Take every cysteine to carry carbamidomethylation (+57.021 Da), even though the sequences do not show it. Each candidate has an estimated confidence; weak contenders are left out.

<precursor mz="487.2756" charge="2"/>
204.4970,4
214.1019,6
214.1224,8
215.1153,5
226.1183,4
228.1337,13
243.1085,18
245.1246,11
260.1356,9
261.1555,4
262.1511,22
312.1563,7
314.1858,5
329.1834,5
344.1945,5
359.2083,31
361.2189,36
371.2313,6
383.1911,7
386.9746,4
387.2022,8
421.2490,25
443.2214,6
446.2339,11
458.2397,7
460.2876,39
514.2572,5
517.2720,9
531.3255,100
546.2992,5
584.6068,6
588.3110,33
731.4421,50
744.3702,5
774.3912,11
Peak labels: a3 (215.1153); b3 (243.1085); y2-NH3 (245.1246); y2 (262.1511); internal QK[+72.0211] (329.1834); y3-NH3 (344.1945); y3 (361.2189); internal K[+72.0211]AV (371.2313); y7-H2O^2 (421.2490); b4 (443.2214); y4 (460.2876); b5 (514.2572); y5 (531.3255); y6 (731.4421)
Proposed peptide: GGQK[+72.0211]AVVSR
ID confidence: 0.90
Chemical formula: C40H72N14O14; Calculated monoisotopic mass: 972.5352 Da; Error: +1.4 ppm; Backbone bonds with an ion: 5 of 8; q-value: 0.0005; Protein match: Small subunit processome component 20 homolog (UTP20, O75691); Neutral mass: 972.537 Da; Stretches of unproven order: G1-Q3, S8-R9

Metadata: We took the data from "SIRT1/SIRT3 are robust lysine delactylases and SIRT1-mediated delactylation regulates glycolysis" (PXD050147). Source species: Homo sapiens. The study asks whether the sirtuins SIRT1 and SIRT3 remove lysine lactylation (Kla) and which proteins they target. Proteins from wild-type, SIRT1 knockout and SIRT3 knockout HepG2 cells were digested, and lactylated or acetylated peptides were enriched with pan-specific antibodies and quantified. Sample conditions: strain: HepG2; material: cells; health: hepatoblastoma; genotype: wild type; extract: lysine lactylation peptide enrichment (pan anti-Kla). For digestion, trypsin was used. Instrument: Q Exactive HF (fragmentation by HCD).